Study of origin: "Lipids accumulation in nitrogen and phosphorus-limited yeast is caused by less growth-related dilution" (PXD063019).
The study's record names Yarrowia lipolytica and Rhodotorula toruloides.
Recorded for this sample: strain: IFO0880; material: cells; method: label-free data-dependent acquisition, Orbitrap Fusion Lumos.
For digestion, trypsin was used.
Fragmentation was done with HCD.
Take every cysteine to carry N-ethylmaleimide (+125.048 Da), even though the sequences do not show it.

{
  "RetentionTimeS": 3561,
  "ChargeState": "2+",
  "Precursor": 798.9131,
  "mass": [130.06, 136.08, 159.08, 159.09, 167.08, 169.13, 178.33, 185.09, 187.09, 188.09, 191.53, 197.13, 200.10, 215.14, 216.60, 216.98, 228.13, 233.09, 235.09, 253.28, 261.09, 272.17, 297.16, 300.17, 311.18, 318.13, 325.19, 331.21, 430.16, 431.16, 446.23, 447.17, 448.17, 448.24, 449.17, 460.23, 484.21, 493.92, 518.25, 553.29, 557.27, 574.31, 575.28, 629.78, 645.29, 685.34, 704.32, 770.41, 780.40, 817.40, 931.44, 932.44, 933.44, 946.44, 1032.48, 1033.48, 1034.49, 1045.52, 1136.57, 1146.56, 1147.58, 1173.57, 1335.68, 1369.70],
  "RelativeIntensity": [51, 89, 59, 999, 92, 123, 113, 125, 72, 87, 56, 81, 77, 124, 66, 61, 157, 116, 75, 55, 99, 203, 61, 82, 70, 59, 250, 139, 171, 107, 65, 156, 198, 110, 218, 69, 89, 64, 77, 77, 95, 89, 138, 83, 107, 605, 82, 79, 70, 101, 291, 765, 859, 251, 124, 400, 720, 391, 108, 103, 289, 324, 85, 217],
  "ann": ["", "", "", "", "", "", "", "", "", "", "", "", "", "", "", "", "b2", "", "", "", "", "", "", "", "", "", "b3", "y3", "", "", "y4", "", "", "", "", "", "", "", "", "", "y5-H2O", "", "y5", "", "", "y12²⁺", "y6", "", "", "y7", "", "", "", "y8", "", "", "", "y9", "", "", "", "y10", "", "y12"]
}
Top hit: INPVQVELEEDGVR, probability 0.99
Elemental formula: C68H113N19O25; Calculated mass: 1595.8155 Da; Error: -2.4 ppm; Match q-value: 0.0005; Residues the ladder does not order: I1-N2, G12-R14